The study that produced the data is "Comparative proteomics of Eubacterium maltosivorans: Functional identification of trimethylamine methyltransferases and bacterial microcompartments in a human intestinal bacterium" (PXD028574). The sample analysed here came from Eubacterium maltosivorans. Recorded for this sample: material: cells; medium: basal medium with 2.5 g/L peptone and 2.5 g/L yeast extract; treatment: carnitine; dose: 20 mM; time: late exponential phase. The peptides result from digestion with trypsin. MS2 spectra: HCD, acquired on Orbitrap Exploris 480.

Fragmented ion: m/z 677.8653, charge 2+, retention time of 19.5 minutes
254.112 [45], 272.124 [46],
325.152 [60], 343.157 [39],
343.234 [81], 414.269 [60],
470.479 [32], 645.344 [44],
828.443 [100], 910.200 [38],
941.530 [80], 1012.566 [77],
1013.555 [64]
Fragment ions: 254.112 [b3-H2O] | 272.124 [b3] | 325.152 [b4-H2O] | 343.157 [b4] | 343.234 [y3] | 414.269 [y4] | 828.443 [y8] | 941.530 [y9] | 1012.566 [y10]
Leading candidate: EAAAALDEAVAPVK (fairly high, 90%)
PTMs: none
Chemical formula: C59H99N15O21
Precursor mass error: +1.5 ppm
Cleavages seen: 6 of 13
Source protein: Phenylalanine--tRNA ligase beta subunit (pheT, A0A4P9C4R1)
Residues the ladder does not order: E1-A3, D7-V10, P12-K14